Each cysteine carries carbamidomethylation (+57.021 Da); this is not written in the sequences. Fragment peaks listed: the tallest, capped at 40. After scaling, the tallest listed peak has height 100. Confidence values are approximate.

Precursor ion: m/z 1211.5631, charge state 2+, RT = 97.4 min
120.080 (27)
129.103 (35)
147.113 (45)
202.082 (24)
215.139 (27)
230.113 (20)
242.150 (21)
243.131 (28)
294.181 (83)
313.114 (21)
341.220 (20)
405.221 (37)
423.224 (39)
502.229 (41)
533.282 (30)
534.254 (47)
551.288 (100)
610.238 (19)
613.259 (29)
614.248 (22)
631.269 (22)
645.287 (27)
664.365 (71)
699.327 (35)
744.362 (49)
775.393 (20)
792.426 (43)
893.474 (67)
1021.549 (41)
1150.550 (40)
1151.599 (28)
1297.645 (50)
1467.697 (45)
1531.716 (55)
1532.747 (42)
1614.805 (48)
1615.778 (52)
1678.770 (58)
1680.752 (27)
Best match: LEGGSSNVFSM(+15.99)FEQTQIQEFK - 99%
Modified residues: oxidation on M11
Monoisotopic mass: 2421.1158 Da
Precursor error: -1.7 ppm
Explained intensity: 68%
Residues whose order the peaks leave open: L1-E2, G3-N7, S10-M11, F12-E13
Peak assignments: 120.08 -> F immonium, 129.10 -> y1-H2O, 147.11 -> y1, 202.08 -> int SN, 215.14 -> a2, 230.11 -> int QT, 242.15 -> int QI, 243.13 -> b2, 294.18 -> y2, 405.22 -> y3-H2O, 423.22 -> y3, 533.28 -> y4-H2O, 534.25 -> y4-NH3, 551.29 -> y4, 645.29 -> b7, 664.37 -> y5, 744.36 -> b8, 775.39 -> y6-NH3, 792.43 -> y6, 893.47 -> y7, 1021.55 -> y8, 1297.65 -> y10, 1531.72 -> y12, 1678.77 -> y13

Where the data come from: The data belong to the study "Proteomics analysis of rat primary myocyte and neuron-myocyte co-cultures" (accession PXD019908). Sample origin: Rattus norvegicus. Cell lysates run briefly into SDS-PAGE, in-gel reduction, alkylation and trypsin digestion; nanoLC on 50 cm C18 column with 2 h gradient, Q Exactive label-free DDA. Conditions of this sample: material: neonatal cardiomyocyte and sympathetic neuron co-culture cells; treatment: co-culture with sympathetic stellate neurons. Digested with trypsin. Acquisition was done on Q Exactive.